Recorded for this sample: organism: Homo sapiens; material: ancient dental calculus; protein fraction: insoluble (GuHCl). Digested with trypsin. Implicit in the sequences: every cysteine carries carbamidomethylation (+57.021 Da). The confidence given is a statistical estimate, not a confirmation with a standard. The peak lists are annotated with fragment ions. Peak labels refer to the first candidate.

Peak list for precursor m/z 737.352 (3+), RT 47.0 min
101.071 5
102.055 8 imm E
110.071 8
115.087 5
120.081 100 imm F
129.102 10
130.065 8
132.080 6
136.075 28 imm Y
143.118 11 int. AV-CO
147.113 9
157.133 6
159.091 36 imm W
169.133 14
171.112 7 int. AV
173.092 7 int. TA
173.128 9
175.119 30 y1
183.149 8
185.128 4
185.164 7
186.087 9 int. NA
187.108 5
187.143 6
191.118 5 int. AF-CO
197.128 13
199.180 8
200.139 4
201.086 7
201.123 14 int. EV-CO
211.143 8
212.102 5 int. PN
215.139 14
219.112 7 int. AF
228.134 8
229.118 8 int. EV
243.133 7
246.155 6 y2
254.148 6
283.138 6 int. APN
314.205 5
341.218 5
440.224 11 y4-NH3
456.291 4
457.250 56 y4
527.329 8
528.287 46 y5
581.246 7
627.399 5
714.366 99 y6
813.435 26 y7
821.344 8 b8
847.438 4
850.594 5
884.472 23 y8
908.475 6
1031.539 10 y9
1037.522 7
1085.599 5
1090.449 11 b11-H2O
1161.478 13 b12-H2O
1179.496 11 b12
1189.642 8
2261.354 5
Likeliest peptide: YSGPMGEVEGTAFAVWAPNAR (confidence 90%)
Mods: none
Molecular formula: C99H144N26O30S
Matched intensity: 70%
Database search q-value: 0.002
Residues the ladder does not order: Y1-V8, E9-A12, P18-N19